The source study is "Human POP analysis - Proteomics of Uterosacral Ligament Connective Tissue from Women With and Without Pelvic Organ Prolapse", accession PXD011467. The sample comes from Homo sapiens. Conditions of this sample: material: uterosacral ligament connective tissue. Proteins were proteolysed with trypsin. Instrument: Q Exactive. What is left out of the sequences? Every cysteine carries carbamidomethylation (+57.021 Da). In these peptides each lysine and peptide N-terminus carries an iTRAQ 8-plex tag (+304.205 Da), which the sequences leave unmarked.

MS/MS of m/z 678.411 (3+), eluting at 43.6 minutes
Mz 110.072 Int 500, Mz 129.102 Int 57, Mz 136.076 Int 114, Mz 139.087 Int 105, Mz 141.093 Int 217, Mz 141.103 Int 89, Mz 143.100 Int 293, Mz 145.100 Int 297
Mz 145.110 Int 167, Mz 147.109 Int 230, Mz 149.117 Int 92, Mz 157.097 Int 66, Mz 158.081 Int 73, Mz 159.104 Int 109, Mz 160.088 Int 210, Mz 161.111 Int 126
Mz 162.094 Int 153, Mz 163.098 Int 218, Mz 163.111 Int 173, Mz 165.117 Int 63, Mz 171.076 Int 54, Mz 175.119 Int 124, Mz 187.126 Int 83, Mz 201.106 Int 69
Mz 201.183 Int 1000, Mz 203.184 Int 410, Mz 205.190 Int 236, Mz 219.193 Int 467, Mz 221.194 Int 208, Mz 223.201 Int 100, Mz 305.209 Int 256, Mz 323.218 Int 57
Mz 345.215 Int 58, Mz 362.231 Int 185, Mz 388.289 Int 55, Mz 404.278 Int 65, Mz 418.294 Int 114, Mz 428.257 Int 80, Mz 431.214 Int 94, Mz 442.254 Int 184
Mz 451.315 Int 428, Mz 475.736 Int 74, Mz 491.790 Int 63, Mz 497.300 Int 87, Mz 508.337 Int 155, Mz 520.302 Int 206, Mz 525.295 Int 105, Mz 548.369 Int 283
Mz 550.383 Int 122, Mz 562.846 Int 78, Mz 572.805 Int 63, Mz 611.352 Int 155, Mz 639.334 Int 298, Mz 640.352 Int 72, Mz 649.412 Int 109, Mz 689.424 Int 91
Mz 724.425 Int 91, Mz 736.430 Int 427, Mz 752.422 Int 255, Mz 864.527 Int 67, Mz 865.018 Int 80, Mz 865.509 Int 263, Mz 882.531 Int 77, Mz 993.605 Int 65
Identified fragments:
y1 451.315
y4 736.430
b3 639.334
b5 865.509
whole tag 305.209
b4 752.422
b1 362.231
y2 508.337
a3 611.352
Imm-Y 136.076
b6(2+) 649.412
b2 525.295
b7-NH3(2+) 689.424
a4 724.425
a2 497.300
Proposed peptides:
1. GYNLLKPMGK	99%
Formula: C72[13C]21H157N22[15N]3O22S; Theoretical neutral mass: 2032.2271 Da; Intensity explained: 28%; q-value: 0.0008; Source protein: Synaptic vesicle membrane protein VAT-1 homolog (VAT1, Q99536); Residues: 272-281; Taxon: Homo sapiens; Stretches of unproven order: P7-M8